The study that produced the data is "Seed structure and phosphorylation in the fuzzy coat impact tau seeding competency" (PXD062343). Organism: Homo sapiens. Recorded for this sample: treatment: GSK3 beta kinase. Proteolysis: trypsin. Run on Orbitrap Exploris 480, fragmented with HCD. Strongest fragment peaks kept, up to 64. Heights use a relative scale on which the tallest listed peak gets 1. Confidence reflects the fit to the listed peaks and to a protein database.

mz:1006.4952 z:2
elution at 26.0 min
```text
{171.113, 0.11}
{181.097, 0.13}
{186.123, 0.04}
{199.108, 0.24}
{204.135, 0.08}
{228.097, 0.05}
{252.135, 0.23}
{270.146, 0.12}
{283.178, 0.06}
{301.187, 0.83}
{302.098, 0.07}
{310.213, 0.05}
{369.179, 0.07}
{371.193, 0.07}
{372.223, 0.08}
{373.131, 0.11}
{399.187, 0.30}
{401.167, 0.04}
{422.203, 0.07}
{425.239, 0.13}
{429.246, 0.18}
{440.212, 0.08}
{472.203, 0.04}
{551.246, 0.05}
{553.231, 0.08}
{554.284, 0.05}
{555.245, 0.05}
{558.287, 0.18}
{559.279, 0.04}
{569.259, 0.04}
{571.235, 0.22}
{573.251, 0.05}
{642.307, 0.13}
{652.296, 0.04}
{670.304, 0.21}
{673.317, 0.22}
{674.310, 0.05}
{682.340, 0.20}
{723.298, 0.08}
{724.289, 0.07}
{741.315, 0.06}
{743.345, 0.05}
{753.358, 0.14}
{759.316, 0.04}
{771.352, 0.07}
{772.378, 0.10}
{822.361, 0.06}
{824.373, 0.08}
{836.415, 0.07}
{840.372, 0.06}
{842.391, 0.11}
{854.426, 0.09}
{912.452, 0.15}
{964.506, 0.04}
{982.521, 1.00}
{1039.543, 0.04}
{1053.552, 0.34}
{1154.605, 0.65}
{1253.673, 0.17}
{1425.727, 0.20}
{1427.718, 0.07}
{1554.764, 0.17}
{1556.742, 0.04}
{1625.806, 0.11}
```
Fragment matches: 204.135 y2+ | 301.187 y3+ | 372.223 y4+ | 429.246 y5+ | 558.287 y6+ | 673.317 y7+ | 772.378 y8+ | 982.521 y10+ | 1053.552 y11+ | 1154.605 y12+ | 1253.673 y13+ | 1425.727 y14+ | 1554.764 y15+ | 1625.806 y16+ | 912.452 y18++ | 759.316 b7+ | 186.123 y2-H2O+ | 283.178 y3-H2O+ | 964.506 y10-H2O+ | 369.179 b4-H2O+ | 440.212 b5-H2O+ | 569.259 b6-H2O+ | 741.315 b7-H2O+ | 840.372 b8-H2O+ | 171.113 internal-TP-CO | 181.097 internal-TP-H2O | 199.108 internal-TP | 252.135 internal-PTA-H2O | 270.146 internal-PTA | 302.098 internal-ED(cam) | 310.213 internal-PLV | 371.193 internal-TPTA | 399.187 internal-PTAE | 401.167 internal-ED(cam)V | 425.239 internal-PLVD | 472.203 internal-AED(cam)V | 554.284 internal-PLVDE | 571.235 internal-PTAED(cam) | 670.304 internal-PTAED(cam)V
Best match: STPTAED(cam)VTAPLVDEGAPGK
Probability correct: 0.90
Molecular formula: C85H138N22O34
Theoretical neutral mass: 2010.9746 Da
Error: +0.6 ppm
Intensity explained: 79%
Bonds covered: 15 of 19
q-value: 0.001
Precursor neutral mass: 2010.976 Da